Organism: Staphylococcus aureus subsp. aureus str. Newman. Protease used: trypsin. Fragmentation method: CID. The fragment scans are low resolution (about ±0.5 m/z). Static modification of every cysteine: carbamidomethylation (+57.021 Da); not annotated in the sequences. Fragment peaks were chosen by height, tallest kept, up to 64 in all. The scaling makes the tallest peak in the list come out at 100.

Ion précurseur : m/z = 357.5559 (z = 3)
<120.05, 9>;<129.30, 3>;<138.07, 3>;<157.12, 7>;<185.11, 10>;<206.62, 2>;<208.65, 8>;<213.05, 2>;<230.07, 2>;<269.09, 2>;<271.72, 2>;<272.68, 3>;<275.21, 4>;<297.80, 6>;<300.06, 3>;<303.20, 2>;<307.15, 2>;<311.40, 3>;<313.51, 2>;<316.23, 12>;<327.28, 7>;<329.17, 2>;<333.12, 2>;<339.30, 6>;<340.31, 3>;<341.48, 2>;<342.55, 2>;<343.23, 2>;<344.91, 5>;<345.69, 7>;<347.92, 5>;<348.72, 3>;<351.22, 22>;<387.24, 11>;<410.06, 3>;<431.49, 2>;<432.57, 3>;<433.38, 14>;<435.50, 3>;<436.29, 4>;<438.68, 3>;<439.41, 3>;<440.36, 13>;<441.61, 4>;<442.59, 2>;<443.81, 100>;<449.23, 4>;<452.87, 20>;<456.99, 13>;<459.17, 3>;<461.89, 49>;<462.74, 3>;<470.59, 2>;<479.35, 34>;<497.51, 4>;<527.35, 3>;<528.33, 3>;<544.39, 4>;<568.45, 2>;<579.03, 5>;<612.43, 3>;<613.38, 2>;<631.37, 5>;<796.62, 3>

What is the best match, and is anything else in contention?
LAIAQAIDKK
How sure: 95%
Alternative assignments: LAIAAQIDKK, 5%

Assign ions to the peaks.
- a2+, 157.12
- b2+, 185.11
- y2+, 275.21
- b4-H2O+, 351.22
- y7++, 387.24
- y8++, 443.81
- y9++, 479.35
- b6+, 568.45

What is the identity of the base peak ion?
The peak at m/z 443.81 is the ion y8++, which here means the last 8 residues (IAQAIDKK), charge 2+.

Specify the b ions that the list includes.
b2 and b6.

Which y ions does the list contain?
y2, y7, y8 and y9.

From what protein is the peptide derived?
Uncharacterized protein (NWMN_0860, A0A0H3K7T7), residues 309 to 318.